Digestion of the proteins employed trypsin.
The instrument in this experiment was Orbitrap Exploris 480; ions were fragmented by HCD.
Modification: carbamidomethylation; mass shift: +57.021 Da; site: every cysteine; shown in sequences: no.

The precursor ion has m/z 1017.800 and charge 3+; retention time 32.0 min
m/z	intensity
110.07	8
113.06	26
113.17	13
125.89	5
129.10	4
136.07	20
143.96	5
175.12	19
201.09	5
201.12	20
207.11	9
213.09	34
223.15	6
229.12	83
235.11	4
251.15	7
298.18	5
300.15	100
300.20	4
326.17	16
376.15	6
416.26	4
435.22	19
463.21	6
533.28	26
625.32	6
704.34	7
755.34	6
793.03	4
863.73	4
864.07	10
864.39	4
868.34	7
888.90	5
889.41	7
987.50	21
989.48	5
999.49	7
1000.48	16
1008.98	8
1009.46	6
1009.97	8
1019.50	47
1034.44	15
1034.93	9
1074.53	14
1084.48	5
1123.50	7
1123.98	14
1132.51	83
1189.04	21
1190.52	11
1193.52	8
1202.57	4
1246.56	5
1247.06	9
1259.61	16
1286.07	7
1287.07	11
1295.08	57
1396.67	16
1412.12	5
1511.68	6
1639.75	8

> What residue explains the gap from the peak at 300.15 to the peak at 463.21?
The spacing comes out at 163.06. That corresponds to tyrosine (Y), residue mass 163.06.

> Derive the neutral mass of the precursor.
The calculation (m/z − 1.00728) × 3 returns 3050.378 Da.

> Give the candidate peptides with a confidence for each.
1) VEAYPDIPVCMHQDHGQSPSVCQGAIR (prob. 99%)

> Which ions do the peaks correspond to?
y(1) = 175.12; y(4) = 416.26; y(6) = 704.34; y(9) = 987.50; y(10) = 1074.53; y(11) = 1202.57; y(12) = 1259.61; y(13) = 1396.67; y(14) = 1511.68; y(15) = 1639.75; y(16)^2 = 888.90; y(18)^2 = 1034.44; y(20)^2 = 1132.51; y(21)^2 = 1189.04; y(22)^2 = 1246.56; y(23)^2 = 1295.08; y(25)^2 = 1412.12; b(2) = 229.12; b(3) = 300.15; b(4) = 463.21; y(20)-H2O^2 = 1123.50; y(20)-NH3^2 = 1123.98; y(23)-H2O^2 = 1286.07; a(2) = 201.12; a(4) = 435.22; int. EA = 201.09; int. AY-CO = 207.11; int. PD = 213.09; int. AY = 235.11; int. PDI = 326.17; int. YPD = 376.15; imm H = 110.07; imm Y = 136.07; y(16)^2 iso1 = 889.41; y(22)^2 iso1 = 1247.06

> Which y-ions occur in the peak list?
y1, y4, y6, y9, y10, y11, y12, y13, y14, y15, y16, y18, y20, y21, y22, y23 and y25.